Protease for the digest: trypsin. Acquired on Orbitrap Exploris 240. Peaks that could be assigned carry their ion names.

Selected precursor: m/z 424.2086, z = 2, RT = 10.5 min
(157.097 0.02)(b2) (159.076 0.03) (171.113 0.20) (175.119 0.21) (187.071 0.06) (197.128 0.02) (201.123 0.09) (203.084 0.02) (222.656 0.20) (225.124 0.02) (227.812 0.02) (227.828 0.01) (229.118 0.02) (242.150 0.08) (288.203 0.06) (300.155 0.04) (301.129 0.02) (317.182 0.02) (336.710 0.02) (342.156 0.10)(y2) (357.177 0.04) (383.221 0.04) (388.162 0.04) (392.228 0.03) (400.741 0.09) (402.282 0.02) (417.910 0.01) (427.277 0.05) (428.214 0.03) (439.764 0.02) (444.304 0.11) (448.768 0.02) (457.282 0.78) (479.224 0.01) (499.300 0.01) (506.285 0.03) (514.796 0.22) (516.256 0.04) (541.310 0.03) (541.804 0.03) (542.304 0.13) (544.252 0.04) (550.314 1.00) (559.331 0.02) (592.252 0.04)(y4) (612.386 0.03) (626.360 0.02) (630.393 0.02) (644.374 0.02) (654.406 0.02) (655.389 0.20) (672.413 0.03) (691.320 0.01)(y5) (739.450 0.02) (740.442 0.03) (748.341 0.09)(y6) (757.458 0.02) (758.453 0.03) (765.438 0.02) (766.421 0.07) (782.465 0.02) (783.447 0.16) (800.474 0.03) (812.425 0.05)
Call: VGVSYHW (0.90)
Modifications: none
Formula: C41H54N10O10
Calculated mass: 846.4024 Da
Backbone bonds with an ion: 4 of 6
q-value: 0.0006
Precursor neutral mass: 846.403 Da
Probably co-isolated: GIADIQLDRLR, charge 3, m/z 423.91; its peaks: b2 171.113, y1 175.119, b3 242.150, y2 288.203, b4 357.177, y3 444.304, y4 559.331, y5 672.413, y6 800.474